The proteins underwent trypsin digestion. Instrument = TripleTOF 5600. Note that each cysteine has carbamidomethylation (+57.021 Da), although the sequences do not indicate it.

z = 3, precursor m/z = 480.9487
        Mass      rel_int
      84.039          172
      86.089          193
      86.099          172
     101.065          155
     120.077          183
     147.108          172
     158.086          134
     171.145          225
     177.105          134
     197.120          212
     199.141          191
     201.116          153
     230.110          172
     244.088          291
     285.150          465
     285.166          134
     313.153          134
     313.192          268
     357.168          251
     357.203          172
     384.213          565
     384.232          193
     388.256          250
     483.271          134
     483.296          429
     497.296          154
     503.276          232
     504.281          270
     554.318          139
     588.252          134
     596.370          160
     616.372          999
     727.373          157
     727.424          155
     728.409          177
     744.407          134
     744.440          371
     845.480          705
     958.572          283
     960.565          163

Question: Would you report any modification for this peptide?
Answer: No modifications to list.

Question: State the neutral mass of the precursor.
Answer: By the relation M = (m/z − 1.00728) × 3, M is 1439.824 Da.

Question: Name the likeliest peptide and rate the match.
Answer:
#1 VVNAVLTQIDQIK - near certain

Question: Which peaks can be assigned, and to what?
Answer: [(86.10, "Imm-L/I"), (199.14, "b2"), (313.19, "b3"), (384.23, "b4"), (388.26, "y3"), (483.30, "b5"), (503.28, "y4"), (596.37, "b6"), (616.37, "y5"), (744.44, "y6"), (845.48, "y7"), (958.57, "y8")]

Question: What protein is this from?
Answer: Pachytene checkpoint protein 2 homolog (TRIP13, Q15645), residues 276 to 288.

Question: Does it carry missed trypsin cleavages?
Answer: Missed cleavages: none.

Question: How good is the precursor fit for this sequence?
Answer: The deviation from the calculated m/z of 480.9522 is -7.3 ppm.